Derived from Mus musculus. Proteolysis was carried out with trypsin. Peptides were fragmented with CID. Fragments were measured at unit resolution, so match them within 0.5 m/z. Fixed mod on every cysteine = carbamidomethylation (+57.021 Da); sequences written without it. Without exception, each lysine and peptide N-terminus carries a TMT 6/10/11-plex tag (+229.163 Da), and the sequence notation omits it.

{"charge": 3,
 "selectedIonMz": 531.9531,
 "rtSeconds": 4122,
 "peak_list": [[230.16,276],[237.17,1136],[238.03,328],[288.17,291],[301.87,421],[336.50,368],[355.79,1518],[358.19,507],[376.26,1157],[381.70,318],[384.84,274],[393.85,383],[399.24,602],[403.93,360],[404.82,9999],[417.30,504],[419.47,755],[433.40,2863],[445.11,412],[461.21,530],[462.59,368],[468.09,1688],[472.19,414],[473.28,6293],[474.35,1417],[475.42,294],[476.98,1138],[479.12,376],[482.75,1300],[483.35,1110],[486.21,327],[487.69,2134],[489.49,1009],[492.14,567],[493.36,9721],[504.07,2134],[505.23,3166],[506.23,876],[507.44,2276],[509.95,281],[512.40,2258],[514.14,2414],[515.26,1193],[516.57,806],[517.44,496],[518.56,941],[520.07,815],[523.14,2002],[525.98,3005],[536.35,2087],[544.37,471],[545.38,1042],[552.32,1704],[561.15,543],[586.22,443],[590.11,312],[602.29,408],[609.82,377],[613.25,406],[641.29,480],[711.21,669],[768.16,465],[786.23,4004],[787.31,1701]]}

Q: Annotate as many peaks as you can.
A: y1 +K at 376.26, y2 +P at 473.28, y2^2 at 237.17, y3 +A at 544.37, y4 +S[+79.9663] at 711.21, y5^2 +P at 404.82, y8^2 +PPS at 545.38, b2 +QF at 505.23, b3 +P at 602.29, b5 +PS at 786.23, y4-H3PO4 at 613.25, y5-H3PO4^2 at 355.79, y6-H3PO4^2 at 399.24, b6-H2O^2 at 433.40, b7-H3PO4^2 at 476.98, b8-H3PO4^2 at 512.40, b8-H2O^2 at 552.32, y2 iso1 at 474.35, b2 iso1 at 506.23, b5 iso1 at 787.31

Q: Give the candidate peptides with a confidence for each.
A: QFPPSPS[+79.9663]APK
Confidence: 0.85
Other contenders: QFPPS[+79.9663]PSAPK - 0.15

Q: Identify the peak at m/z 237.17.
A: The peak at m/z 237.17 is the ion y2^2, which here means the last 2 residues (PK), charge 2+.